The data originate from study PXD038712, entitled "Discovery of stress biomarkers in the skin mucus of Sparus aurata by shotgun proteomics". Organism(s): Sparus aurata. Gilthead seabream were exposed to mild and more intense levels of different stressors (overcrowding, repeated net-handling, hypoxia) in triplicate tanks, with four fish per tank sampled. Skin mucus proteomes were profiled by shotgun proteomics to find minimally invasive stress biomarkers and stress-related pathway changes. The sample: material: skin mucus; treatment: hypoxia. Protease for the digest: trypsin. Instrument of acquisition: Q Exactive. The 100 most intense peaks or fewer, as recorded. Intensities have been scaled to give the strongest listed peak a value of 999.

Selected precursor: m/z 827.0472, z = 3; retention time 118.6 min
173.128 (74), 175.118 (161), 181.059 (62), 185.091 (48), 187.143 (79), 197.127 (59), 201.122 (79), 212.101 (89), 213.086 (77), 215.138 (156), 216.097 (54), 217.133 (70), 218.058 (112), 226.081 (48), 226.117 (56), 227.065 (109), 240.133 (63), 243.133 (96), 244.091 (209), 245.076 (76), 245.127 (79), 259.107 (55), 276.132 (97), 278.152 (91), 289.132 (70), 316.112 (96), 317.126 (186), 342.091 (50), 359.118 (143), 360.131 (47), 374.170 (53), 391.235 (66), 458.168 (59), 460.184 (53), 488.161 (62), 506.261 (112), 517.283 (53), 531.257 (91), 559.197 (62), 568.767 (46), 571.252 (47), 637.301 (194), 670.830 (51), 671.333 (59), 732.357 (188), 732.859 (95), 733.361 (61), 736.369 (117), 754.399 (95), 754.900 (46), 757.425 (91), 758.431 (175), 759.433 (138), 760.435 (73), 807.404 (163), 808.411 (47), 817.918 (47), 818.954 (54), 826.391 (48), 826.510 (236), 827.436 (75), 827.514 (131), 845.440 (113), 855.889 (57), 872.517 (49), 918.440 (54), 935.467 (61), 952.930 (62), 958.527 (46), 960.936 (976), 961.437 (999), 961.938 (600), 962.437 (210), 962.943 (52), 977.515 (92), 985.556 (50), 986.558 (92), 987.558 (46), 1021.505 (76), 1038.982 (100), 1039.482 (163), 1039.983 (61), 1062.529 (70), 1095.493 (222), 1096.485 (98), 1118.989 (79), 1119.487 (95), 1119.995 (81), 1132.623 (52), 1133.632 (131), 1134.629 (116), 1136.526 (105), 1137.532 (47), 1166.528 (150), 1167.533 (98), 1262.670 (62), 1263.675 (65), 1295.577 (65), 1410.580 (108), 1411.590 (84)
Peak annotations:
175.118	y1 +R
517.283	y4 +ERG
1021.505	y8
1136.526	y9 +D
568.767	y9 2+
732.357	y12 2+ +IVD
960.936	y16 2+
1038.982	y18 2+ +GV
1118.989	y19 2+ +C[Carbamidomethyl]
243.133	b2 +LE
460.184	b4 +C[Carbamidomethyl]G
215.138	a2
317.126	internal-C[Carbamidomethyl]GV
458.168	internal-PNMD
571.252	internal-PNMDI
732.859	y12 2+ iso1
733.361	y12 2+ iso2
961.437	y16 2+ iso1
961.938	y16 2+ iso2
962.437	y16 2+ iso3
1039.482	y18 2+ iso1
1039.983	y18 2+ iso2
1119.487	y19 2+ iso1
1119.995	y19 2+ iso2
1137.532	y9 iso1
Best hit: LEC[Carbamidomethyl]GVPNMDIVDDEVFEERGR
P(correct): 90%
PTMs: carbamidomethylation on C3
Elemental formula: C103H163N29O38S2
Mass error: +1.7 ppm
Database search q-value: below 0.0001
Source protein: trypsin (LOC115589972, A0A671UGD5)
Organism: Sparus aurata
Measured neutral mass: 2478.120 Da
Order not shown by the fragments: L1-E2, P6-D9, I10-D12, E14-E17, E18-G20
Probably mixed in: DQDEAC[Carbamidomethyl]QAVMDIMK, 2+, precursor 827.35. Ions: b2 244.091, y2 278.152, b3 359.118, y3 391.235, b4 488.161, y4 506.261, b5 559.197, y5 637.301, y6 736.369, y7 807.404, y8 935.467, y9 1095.493, y10 1166.528, y11 1295.577